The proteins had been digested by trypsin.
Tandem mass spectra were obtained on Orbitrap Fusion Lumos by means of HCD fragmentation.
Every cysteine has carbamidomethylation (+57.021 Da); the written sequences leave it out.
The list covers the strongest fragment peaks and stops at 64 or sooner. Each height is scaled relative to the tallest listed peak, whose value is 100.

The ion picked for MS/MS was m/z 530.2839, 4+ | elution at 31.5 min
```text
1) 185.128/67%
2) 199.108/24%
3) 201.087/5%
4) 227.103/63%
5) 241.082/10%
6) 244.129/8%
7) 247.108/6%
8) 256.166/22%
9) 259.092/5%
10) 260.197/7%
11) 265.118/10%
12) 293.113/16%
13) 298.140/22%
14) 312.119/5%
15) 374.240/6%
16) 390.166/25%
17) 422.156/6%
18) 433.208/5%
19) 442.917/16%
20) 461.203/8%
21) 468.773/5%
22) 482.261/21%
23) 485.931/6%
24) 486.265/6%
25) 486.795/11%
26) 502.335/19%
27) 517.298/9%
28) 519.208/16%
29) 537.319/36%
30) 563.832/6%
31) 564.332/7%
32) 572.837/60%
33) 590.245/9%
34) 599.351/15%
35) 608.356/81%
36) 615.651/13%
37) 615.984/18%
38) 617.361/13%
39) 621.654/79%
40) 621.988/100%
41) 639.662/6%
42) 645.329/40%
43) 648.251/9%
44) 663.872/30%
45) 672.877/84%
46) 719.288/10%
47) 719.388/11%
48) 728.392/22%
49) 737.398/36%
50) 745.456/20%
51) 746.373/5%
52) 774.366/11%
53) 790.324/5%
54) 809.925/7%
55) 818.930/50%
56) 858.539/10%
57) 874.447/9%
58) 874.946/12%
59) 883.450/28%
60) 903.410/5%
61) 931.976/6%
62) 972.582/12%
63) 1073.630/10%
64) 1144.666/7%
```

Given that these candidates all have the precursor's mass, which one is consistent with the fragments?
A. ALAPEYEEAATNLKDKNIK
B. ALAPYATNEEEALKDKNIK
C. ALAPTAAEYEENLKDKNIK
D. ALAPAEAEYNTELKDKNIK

A, namely ALAPEYEEAATNLKDKNIK. A count of matched b and y ions gives 25 for A, 12 for B, 14 for C and 12 for D.

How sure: almost certain
Labelled peaks: y_16+++ isotope (621.99), y_12++ (672.88), y_11++ (608.36), y_16+++ (621.65), b_2+ (185.13), int(PE) (227.10), y_10++ (572.84), y_14++ (818.93), b_6+ (645.33), y_9++ (537.32), y_13++ (737.40), y_12-H2O++ (663.87), y_15++ (883.45), int(PEY) (390.17), int(PE-CO) (199.11), b_3+ (256.17), y_13-H2O++ (728.39), int(APE) (298.14), b_5+ (482.26), y_6+ (745.46), y_4+ (502.34), int(PEYE) (519.21), int(EY) (293.11), y_5-H2O+ (599.35), y_5+ (617.36), y_8+ (972.58), y_15-NH3++ (874.95), y_8++ (486.80), b_7+ (774.37), y_7+ (858.54), y_9+ (1073.63), int(EY-CO) (265.12), int(EE-H2O) (241.08), int(PEYEEA) (719.29), y_15-H2O++ (874.45), int(PEYEE) (648.25), int(KD) (244.13), int(APEY) (461.20), y_2+ (260.20), y_10-H2O++ isotope (564.33), y_10+ (1144.67), y_14-H2O++ (809.93), int(KDKN) (486.27), y_3+ (374.24), y_10-H2O++ (563.83), int(EYE) (422.16), y_16++ (931.98), b_8+ (903.41), int(EA) (201.09), int(EE) (259.09), a_7+ (746.37)